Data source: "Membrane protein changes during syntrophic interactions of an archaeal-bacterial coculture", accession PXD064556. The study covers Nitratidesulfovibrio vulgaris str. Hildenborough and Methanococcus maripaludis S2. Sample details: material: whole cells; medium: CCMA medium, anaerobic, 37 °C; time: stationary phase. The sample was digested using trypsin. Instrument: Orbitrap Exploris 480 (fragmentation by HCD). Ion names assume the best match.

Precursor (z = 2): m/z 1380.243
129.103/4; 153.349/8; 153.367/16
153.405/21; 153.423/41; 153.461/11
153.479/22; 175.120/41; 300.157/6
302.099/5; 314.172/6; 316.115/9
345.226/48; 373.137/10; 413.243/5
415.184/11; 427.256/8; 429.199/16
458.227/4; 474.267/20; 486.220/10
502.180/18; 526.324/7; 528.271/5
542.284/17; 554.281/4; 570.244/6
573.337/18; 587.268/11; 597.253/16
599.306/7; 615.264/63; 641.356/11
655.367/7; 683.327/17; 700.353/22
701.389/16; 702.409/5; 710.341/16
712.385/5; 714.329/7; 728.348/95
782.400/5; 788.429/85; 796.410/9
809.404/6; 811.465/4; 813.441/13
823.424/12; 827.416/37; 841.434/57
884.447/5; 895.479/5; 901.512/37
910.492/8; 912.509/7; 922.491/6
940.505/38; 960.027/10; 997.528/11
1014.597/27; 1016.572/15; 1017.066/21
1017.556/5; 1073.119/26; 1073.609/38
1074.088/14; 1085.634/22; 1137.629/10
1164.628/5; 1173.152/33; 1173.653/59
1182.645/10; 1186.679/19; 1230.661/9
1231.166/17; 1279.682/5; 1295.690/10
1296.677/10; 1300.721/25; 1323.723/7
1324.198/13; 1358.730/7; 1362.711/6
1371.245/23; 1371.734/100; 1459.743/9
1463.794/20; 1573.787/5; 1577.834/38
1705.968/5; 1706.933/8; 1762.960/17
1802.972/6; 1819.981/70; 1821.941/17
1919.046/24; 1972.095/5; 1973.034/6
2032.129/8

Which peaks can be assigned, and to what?
1371.734 is p-NH3²⁺ | 728.348 is b7 | 788.429 is y7 | 1819.981 is y17 | 615.264 is b6 | 1173.653 is y22²⁺+i | 841.434 is b8 | 345.226 is y3 | 175.120 is y1 | 1577.834 is y14 | 940.505 is b9 | 901.512 is y8 | 1173.152 is y22²⁺ | 1014.597 is y9 | 1073.119 is y20²⁺ | 1300.721 is y12 | 1919.046 is y18 | 1371.245 is p-H2O²⁺ | 700.353 is a7 | 1085.634 is y10 | 1017.066 is y19²⁺+i | 1463.794 is y13 | 474.267 is y4 | 1186.679 is y11 | 573.337 is y5 | 1762.960 is y16 | 1231.166 is y23²⁺+i | 429.199 is DAEL internal | 710.341 is b7-H2O | 701.389 is y6 | 597.253 is b6-H2O | 1016.572 is y19²⁺ | 813.441 is a8 | 823.424 is b8-H2O | 587.268 is a6 | 997.528 is b10 | 415.184 is b4 | 486.220 is b5 | 960.027 is y18²⁺ | 1137.629 is y21²⁺ | 1296.677 is b13 | 373.137 is GEDA internal | 1182.645 is b12 | 1459.743 is b14 | 1230.661 is y23²⁺ | 316.115 is EDA internal | 2032.129 is y19 | 427.256 is AELL internal | 910.492 is y17²⁺ | 912.509 is a9 | 922.491 is b9-H2O | 300.157 is b3 | 314.172 is AEL internal | 1573.787 is b15 | 1164.628 is b12-H2O | 302.099 is GED internal | 458.227 is a5

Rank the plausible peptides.
IGEDAELLVGGKNYNTALISQVEGIR
Estimated probability: 0.99
Other candidates: none

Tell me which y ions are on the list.
y1, y3, y4, y5, y6, y7, y8, y9, y10, y11, y12, y13, y14, y16, y17, y18, y19, y20, y21, y22 and y23.

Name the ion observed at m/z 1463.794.
m/z 1463.794 is assigned as y13, that is, the last 13 residues (YNTALISQVEGIR), charge 1+.

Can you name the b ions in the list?
b3, b4, b5, b6, b7, b8, b9, b10, b12, b13, b14 and b15.

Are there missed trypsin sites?
Yes, 1: after K12.